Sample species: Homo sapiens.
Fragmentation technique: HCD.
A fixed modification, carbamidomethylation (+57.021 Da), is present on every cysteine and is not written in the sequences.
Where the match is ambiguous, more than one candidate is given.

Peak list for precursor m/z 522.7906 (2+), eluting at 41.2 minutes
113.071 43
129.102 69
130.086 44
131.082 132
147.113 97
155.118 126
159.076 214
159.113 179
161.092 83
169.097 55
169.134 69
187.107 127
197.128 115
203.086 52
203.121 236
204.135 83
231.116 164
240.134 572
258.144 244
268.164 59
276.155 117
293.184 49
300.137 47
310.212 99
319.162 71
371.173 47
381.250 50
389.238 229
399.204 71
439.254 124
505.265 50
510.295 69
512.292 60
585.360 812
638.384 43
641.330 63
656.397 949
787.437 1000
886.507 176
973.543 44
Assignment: ASVMAPVLEK (secure, 99%)
PTMs: none
Explained intensity: 91%
Protein match: Pleckstrin homology domain-containing family G member 5 (PLEKHG5, O94827)
Observed mass: 1043.567 Da
Order taken from the database: P6-V7
Fragment assignments:
147.113  y1
276.155  y2
389.238  y3
585.360  y5
293.184  y5^2
656.397  y6
787.437  y7
886.507  y8
973.543  y9
159.076  b2
258.144  b3
129.102  y1-H2O
130.086  y1-NH3
638.384  y6-H2O
240.134  b3-H2O
371.173  b4-H2O
131.082  a2
159.113  SV-CO internal
169.097  AP internal
169.134  PV-CO internal
187.107  SV internal
197.128  PV internal
203.086  MA internal
203.121  VM-CO internal
231.116  VM internal
268.164  APV internal
300.137  MAP internal
310.212  PVL internal
381.250  APVL internal
399.204  VMAP internal
439.254  PVLE internal